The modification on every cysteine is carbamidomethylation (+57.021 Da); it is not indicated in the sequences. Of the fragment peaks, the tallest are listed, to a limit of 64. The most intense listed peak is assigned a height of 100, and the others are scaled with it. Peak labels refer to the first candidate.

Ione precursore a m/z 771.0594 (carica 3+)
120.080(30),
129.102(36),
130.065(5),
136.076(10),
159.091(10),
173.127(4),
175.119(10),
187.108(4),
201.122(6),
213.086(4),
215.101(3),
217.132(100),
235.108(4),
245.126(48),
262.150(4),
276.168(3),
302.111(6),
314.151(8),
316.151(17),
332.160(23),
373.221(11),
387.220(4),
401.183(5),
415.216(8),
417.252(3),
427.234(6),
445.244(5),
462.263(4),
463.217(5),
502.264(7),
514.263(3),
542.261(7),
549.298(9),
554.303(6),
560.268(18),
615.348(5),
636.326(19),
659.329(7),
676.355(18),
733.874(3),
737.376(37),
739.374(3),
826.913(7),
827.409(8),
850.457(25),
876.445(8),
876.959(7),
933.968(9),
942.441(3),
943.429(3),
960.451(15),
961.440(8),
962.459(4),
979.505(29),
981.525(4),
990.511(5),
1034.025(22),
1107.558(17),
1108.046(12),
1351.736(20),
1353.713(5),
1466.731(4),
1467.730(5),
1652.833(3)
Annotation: {"y1": 175.119, "y2": 262.150, "y4": 462.263, "y5": 549.298, "y6": 636.326, "y7": 737.376, "y8": 850.457, "y9": 979.505, "y10^2": 554.303, "y12": 1351.736, "y12^2": 676.355, "y13": 1466.731, "y13^2": 733.874, "y14": 1652.833, "y14^2": 826.913, "y15^2": 876.445, "y16^2": 933.968, "y17^2": 990.511, "y18^2": 1034.025, "y19^2": 1107.558, "b2": 245.126, "b3": 332.160, "b4": 445.244, "b5": 560.268, "b6": 659.329, "b8": 960.451, "b3-H2O": 314.151, "b4-H2O": 427.234, "b5-H2O": 542.261, "b7-H2O": 827.409, "b8-H2O": 942.441, "a2": 217.132, "int(SL-CO)": 173.127, "int(DV-CO)": 187.108, "int(SL)": 201.122, "int(DP)": 213.086, "int(DV)": 215.101, "int(FS)": 235.108, "int(FK)": 276.168, "int(WD)": 302.111, "int(SLD)": 316.151, "int(PFK)": 373.221, "int(DVW)": 401.183, "int(SLDV)": 415.216, "int(FSLD)": 463.217, "int(PFKE)": 502.264, "int(LDVW)": 514.263, "int(PFKEL)": 615.348, "immonium F": 120.080, "immonium W": 159.091, "y13 M+1": 1467.730}
Sequence: PFSLDVWDPFKELTSSSLSR
Assignment confidence: high
Next best: nothing close
PTMs: none
Chemical formula: C106H159N25O33
Mass error: +1.4 ppm
Cleavages seen: 17 of 19
Organism: Arabidopsis thaliana
Neutral mass: 2310.156 Da
Peptide ends: one end was not made by the enzyme

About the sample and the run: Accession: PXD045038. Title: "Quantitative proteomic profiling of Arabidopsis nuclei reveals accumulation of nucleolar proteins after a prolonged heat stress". The sample was taken from Arabidopsis thaliana. Experimental condition: strain: Col-0; material: seedling nuclei; time: 15-day-old seedlings; medium: MS medium with 1% sucrose; extract: nuclear protein extract. Peptides were generated by digestion with trypsin. Data were collected on Q Exactive Plus.